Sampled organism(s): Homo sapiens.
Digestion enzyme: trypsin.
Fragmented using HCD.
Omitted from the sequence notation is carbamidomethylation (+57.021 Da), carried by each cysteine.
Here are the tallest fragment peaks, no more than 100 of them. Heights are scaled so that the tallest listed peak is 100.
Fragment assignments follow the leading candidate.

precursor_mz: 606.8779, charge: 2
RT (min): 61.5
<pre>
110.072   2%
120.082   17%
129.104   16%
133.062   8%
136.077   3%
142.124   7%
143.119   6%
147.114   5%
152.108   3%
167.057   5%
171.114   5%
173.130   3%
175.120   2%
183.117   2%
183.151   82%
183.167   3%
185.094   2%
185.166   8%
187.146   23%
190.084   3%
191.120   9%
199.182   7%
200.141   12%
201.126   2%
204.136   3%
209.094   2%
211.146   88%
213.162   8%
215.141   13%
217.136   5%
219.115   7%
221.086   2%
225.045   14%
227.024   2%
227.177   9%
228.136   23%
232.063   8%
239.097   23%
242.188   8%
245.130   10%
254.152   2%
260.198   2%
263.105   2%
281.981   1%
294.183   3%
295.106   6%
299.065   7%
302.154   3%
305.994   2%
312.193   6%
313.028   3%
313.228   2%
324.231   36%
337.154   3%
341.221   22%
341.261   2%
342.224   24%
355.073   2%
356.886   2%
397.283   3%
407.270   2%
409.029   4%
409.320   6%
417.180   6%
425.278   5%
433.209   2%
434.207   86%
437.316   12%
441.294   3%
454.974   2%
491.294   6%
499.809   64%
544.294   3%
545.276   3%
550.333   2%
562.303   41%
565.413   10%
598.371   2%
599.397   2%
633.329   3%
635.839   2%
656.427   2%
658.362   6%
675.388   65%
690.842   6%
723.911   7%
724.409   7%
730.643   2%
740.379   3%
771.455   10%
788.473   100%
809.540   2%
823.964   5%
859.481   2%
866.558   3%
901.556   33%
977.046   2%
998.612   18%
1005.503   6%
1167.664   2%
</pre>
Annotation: 147.114 y1+, 129.104 y1-H2O+, 598.371 p-NH3++
Best hit: N[Deamidated]VPLILKRMK
P(correct): 40%
Observed mass: 1211.741 Da